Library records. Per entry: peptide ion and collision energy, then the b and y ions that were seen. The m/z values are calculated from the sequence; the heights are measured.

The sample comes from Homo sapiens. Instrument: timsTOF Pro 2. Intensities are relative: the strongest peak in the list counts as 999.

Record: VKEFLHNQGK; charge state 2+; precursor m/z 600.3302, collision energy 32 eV
{228.171, 999} b2; {357.213, 790} b3; {446.236, 730} y4; {504.282, 610} b4; {583.295, 604} y5; {617.366, 861} b5; {696.379, 544} y6; {754.425, 610} b6; {843.447, 682} y7; {868.468, 479} b7;
{972.490, 323} y8; {1100.585, 610} y9

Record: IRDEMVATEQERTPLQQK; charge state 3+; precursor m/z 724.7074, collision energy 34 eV
{275.171, 678} y2; {587.282, 336} b10++; {714.414, 183} y6; {815.408, 668} b7; {894.451, 722} y15++; {916.456, 490} b8; {949.475, 999} b16++; {999.558, 391} y8; {1013.505, 890} b17++; {1256.659, 732} y10

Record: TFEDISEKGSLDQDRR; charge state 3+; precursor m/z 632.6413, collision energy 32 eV
{249.123, 130} b2; {331.220, 199} y2; {378.166, 230} b3; {445.228, 477} y7++; {473.739, 175} y8++; {493.193, 219} b4; {537.786, 623} y9++; {574.306, 197} y4; {606.277, 267} b5; {645.823, 548} y11++;
{702.365, 279} y12++; {759.879, 349} y13++; {802.417, 141} y6; {824.400, 999} y14++; {897.935, 261} y15++; {950.447, 192} b8

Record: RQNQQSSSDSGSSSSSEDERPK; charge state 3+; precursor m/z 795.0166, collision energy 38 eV
{516.229, 999} b9++; {633.284, 333} y12++; {655.327, 851} b5; {742.359, 579} b6; {773.379, 574} y6; {947.443, 469} y8; {1118.482, 376} b10; {1175.504, 808} b11; {1265.560, 598} y12

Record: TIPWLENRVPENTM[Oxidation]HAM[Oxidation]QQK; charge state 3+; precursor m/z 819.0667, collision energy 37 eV
{498.271, 999} b4; {503.726, 115} y8++; {550.265, 692} y4; {555.309, 834} b9++; {611.355, 631} b5; {673.795, 60} y11++; {922.923, 648} y15++; {979.465, 653} y16++; {1026.985, 132} b17++; {1072.504, 505} y17++;
{1091.014, 714} b18++; {1121.031, 456} y18++

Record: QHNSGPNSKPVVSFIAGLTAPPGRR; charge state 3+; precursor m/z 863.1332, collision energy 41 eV
{368.162, 673} b7++; {467.200, 883} b4; {524.221, 513} b5; {582.347, 359} y5; {754.432, 668} y7; {819.478, 883} y16++; {822.349, 591} b8; {860.942, 409} b17++; {917.484, 712} b18++; {927.041, 679} y18++;
{950.444, 403} b9; {1032.589, 657} y20++; {1061.100, 834} y21++; {1104.616, 684} y22++; {1161.637, 999} y23++

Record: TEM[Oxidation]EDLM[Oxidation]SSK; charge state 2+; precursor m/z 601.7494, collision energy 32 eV
{231.098, 925} b2; {378.133, 948} b3; {468.212, 999} y4; {507.176, 433} b4; {581.296, 529} y5; {622.203, 521} b5; {696.323, 698} y6; {825.366, 610} y7; {972.401, 808} y8; {1101.444, 852} y9